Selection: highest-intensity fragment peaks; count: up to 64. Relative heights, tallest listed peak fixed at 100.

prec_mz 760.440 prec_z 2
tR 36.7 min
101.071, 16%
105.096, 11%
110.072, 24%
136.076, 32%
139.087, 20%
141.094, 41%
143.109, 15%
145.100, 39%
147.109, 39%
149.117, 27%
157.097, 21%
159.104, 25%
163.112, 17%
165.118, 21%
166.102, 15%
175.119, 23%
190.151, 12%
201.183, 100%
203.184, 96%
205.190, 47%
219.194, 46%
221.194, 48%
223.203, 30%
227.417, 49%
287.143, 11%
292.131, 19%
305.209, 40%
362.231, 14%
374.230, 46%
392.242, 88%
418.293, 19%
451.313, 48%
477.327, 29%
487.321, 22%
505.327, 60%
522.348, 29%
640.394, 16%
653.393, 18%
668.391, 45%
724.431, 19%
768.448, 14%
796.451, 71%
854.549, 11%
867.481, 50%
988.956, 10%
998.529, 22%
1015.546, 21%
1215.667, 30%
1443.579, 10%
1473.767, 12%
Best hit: [+304.2054]-SLYQAMAK[+304.2054] (99%)
Modified residues: an iTRAQ 8-plex tag on the N-terminus and an iTRAQ 8-plex tag on K8; Elemental formula: C54[13C]14H114N16[15N]2O18S; Intensity explained: 40%; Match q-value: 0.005; Precursor neutral mass: 1518.865 Da; Termini: one end was not made by the enzyme; Residues whose order the peaks leave open: none
Marked peaks: Imm-Q at 101.071 | Imm-Y at 136.076 | whole tag at 305.209 | b1 at 392.242 | y1 at 451.313 | a2 at 477.327 | b2-H2O at 487.321 | b2 at 505.327 | y2 at 522.348 | a3 at 640.394 | y3 at 653.393 | b3 at 668.391 | y4 at 724.431 | a4 at 768.448 | b4 at 796.451 | b5 at 867.481 | b6 at 998.529 | y6 at 1015.546

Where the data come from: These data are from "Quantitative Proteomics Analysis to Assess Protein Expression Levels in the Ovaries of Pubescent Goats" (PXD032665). The sample analysed here came from Capra hircus. The sample: strain: Anhui white goat; material: ovary; itraq mix: prepubertal and pubertal ovaries. Digestion: trypsin. The instrument was Q Exactive HF.